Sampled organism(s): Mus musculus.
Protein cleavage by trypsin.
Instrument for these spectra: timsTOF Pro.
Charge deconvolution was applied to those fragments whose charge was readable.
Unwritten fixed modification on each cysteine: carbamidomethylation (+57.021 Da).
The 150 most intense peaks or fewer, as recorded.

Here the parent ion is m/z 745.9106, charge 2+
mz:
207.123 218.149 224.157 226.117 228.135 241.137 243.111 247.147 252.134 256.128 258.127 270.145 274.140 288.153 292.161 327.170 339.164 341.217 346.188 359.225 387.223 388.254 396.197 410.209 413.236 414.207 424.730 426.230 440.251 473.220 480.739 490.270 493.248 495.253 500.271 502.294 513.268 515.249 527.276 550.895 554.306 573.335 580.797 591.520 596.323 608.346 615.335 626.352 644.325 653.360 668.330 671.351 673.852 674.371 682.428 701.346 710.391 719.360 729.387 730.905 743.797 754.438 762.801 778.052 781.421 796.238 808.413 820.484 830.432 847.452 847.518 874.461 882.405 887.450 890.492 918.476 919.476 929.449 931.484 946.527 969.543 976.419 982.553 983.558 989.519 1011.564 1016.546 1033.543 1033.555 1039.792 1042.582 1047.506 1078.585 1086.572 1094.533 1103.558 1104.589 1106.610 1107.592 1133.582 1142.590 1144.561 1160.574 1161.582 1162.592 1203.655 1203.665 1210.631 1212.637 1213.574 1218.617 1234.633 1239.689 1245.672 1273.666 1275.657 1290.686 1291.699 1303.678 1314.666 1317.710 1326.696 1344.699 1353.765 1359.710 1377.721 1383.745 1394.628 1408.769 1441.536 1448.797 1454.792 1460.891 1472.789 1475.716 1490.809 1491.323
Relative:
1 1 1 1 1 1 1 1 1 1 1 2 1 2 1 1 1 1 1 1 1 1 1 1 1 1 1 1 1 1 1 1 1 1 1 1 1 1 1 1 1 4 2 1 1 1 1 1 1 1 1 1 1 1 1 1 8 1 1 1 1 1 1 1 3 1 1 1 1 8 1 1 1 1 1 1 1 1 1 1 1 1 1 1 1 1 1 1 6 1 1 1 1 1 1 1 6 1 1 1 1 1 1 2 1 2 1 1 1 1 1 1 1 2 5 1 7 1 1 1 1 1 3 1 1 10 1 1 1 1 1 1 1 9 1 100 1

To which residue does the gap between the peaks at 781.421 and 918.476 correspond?
Spacing 137.055 -> histidine (H), residue mass 137.059.

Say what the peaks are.
m/z 218.149: y2
m/z 388.254: y4
m/z 502.294: y5
m/z 573.335: y6
m/z 710.391: y7
m/z 847.452: y8
m/z 946.527: y9
m/z 1033.555: y10
m/z 1104.589: y11
m/z 1203.655: y12
m/z 1290.686: y13
m/z 1377.721: y14
m/z 288.153: b3
m/z 387.223: b4
m/z 781.421: b8
m/z 918.476: b9
m/z 989.519: b10
m/z 1103.558: b11
m/z 1160.574: b12
m/z 580.797: b12²⁺
m/z 1273.666: b13
m/z 1344.699: b14
m/z 830.432: y8-NH3
m/z 1086.572: y11-H2O
m/z 1359.710: y14-H2O
m/z 270.145: b3-H2O
m/z 440.251: b5-H2O
m/z 527.276: b6-H2O
m/z 626.352: b7-H2O
m/z 1326.696: b14-H2O
m/z 1245.672: a13
m/z 1490.809: precursor
m/z 256.128: SSV-H2O internal
m/z 274.140: SSV internal
m/z 919.476: b9 13C
m/z 1291.699: y13 13C

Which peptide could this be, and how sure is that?
ISSVASVHHANGLAK
Reliability: near certain, 99%

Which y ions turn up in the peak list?
y2, y4, y5, y6, y7, y8, y9, y10, y11, y12, y13 and y14.